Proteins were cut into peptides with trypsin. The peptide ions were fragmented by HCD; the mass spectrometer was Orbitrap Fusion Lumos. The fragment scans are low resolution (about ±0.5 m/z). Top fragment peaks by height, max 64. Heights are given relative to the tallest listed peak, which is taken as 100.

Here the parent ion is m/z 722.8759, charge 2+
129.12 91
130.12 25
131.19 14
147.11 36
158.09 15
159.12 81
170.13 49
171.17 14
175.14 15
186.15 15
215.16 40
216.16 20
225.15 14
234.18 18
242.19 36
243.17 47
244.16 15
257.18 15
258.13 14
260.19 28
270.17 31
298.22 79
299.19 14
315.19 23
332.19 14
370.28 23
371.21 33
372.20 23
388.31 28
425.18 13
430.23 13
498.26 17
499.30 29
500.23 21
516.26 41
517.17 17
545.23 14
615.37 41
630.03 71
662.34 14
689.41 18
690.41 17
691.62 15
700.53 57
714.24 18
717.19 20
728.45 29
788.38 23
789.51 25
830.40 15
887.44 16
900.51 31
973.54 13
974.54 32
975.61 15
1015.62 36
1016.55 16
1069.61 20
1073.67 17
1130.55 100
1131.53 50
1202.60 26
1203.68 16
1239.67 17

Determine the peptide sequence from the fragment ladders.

Precursor m/z 722.8759 at 2+ works out to 1443.737 Da neutral mass.

Reading the y ions from the C-terminus, with water plus a proton (19.018) as the start:
y1 147.11: +128.09 = K/Q
y2 260.19: +113.08 = L/I
y3 388.31: +128.12 = K/Q
y4 516.26: +127.95 = K/Q
y5 615.37: +99.11 = V
y6 728.45: +113.08 = L/I
y8 900.51: +172.06 = a gap that fits A + T, or D + G (order open)
y9 1015.62: +115.11 = D
y10 1130.55: +114.93 = D
From the last y ion to the intact peptide (MH+): 314.19 = a gap that fits K/Q + W (order open)

Stepping through the b ions from the N-terminus, beginning from a proton (1.007):
b2 315.19: +314.18 = a gap that fits K/Q + W (order open)
b3 430.23: +115.04 = D
b4 545.23: +115.00 = D
b6 717.19: +171.96 = a gap that fits A + T, or D + G (order open)
b7 830.40: +113.21 = L/I

Reading, N- to C-terminus: (314.18 Da)DD(171.96 Da)LV(K/Q)(K/Q)L(K/Q) (unresolved stretches are given as masses). Read L as L or I.

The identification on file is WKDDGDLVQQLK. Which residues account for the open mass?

314.18: WK, 314.174 by calculation
171.96: GD, 172.048 by calculation
Total: 1443.736 Da calculated, 1443.737 Da from the precursor.

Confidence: secure, 99%
Annotation:
129.12	y1-H2O
147.11	y1
242.19	y2-H2O
243.17	y2-NH3
260.19	y2
298.22	b2-NH3
315.19	b2
370.28	y3-H2O
371.21	y3-NH3
388.31	y3
430.23	b3
498.26	y4-H2O
499.30	y4-NH3 or y9-H2O++
516.26	y4
517.17	y4 isotope
545.23	b4
615.37	y5
630.03	y11++
717.19	b6
728.45	y6
830.40	b7
900.51	y8
1015.62	y9
1016.55	y9 isotope
1130.55	y10
1131.53	y10 isotope